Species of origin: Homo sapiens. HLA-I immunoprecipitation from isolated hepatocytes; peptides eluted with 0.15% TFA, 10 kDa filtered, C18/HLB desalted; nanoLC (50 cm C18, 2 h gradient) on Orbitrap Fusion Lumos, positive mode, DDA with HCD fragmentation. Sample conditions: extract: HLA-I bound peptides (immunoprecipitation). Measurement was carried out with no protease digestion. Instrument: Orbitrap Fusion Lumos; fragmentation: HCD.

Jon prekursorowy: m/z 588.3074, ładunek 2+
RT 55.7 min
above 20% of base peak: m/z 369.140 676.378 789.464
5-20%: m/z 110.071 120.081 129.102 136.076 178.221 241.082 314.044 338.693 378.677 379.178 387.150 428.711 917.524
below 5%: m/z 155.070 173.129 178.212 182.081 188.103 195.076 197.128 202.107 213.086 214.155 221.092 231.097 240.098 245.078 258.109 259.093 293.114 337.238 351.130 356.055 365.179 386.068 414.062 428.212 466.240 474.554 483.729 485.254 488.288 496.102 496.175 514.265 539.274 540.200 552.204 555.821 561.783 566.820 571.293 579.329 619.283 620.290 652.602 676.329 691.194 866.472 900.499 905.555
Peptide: EEQLPLRAGY, probability 0.99
Molecular formula: C52H82N14O17
Theoretical neutral mass: 1174.5982 Da
Mass error: +1.7 ppm
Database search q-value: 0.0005
Organism: Homo sapiens
Residues the ladder does not order: A8-G9
Ion assignments: 182.08 is y1; 466.24 is y4; 579.33 is y5; 676.38 is y6; 338.69 is y6++; 789.46 is y7; 917.52 is y8; 259.09 is b2; 387.15 is b3; 866.47 is b7; 221.09 is y2-H2O; 900.50 is y8-NH3; 241.08 is b2-H2O; 369.14 is b3-H2O; 231.10 is a2; 240.10 is internal-EQ-H2O; 258.11 is internal-EQ; 136.08 is immonium Y